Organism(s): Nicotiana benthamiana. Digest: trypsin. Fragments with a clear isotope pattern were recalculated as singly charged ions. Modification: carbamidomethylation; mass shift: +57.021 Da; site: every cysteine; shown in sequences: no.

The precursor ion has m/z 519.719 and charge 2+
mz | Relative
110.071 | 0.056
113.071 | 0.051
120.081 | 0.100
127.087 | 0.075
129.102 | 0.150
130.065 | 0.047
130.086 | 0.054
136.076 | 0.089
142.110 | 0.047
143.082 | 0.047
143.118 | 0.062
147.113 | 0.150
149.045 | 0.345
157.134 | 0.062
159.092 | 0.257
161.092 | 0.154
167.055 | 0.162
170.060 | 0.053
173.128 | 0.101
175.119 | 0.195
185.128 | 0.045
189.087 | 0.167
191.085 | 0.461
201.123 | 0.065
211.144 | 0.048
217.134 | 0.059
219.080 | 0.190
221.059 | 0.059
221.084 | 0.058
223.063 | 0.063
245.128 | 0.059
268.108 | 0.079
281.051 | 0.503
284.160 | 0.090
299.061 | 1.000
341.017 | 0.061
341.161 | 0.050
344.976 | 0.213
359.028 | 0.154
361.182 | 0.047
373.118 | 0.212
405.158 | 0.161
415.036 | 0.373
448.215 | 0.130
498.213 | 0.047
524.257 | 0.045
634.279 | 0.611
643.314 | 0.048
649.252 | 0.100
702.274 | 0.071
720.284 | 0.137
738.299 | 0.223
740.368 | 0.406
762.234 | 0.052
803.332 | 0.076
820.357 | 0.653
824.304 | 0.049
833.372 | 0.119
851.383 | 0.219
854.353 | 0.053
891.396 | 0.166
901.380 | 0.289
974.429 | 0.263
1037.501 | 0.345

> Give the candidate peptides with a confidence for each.
M[Oxidation]AWDASGER (very strong)

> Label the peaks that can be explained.
175.119 -> y1; 361.182 -> y3; 448.215 -> y4; 634.279 -> y6; 820.357 -> y7; 891.396 -> y8; 219.080 -> b2; 405.158 -> b3; 803.332 -> y7-17; 341.161 -> b3-64; 191.085 -> a2; 159.092 -> immonium W

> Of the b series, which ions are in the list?
b2 and b3.

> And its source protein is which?
Aladin isoform X1 (LOC104219919, A0A1U7W2Z3, Nicotiana sylvestris), residues 351 to 359 (not unique: other genes encoding it, 5).

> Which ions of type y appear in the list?
y1, y3, y4, y6, y7 and y8.

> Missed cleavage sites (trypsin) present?
None were missed.